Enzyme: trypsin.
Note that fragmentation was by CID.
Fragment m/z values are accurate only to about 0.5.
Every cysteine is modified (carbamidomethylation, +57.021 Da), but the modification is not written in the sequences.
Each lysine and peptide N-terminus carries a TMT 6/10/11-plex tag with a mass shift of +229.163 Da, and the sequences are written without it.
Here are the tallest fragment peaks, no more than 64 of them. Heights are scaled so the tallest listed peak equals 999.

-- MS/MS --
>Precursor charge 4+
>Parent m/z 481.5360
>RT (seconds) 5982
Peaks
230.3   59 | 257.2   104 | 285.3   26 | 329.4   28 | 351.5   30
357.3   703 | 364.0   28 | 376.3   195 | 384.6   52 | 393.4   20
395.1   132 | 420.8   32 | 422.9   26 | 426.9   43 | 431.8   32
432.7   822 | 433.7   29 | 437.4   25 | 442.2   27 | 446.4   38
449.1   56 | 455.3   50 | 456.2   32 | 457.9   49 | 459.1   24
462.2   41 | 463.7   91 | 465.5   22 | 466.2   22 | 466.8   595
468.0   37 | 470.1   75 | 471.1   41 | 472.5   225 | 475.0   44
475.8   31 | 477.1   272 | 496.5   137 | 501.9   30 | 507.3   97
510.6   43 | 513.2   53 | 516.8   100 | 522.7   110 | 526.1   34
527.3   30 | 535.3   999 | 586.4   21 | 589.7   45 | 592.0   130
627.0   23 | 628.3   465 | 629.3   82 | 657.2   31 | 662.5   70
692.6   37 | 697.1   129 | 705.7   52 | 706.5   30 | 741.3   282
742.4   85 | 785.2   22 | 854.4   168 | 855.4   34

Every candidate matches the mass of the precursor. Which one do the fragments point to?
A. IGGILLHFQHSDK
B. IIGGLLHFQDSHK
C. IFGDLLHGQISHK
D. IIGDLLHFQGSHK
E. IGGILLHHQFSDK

D, namely IIGDLLHFQGSHK. Matched fragment ions of the b and y series: 5 for A, 10 for B, 9 for C, 23 for D and 8 for E.

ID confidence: 99%
Ions assigned:
ion	m/z
y1 +K	376.3
y4 +GSH	657.2
y5 +Q	785.2
y6 2+ +F	466.8
y7 2+ +H	535.3
y7 3+	357.3
y8 2+ +L	592.0
y8 3+	395.1
y9 3+ +L	432.7
b4	628.3
b5 +L	741.3
b6 +L	854.4
b7 2+ +H	496.5
b12 3+	516.8
y2 2+ or b3 2+	257.2
b11-H2O 2+ or y10-H2O 2+	697.1
precursor-H2O 4+	477.1
b4 M+1	629.3
b5 M+1	742.4
b6 M+1	855.4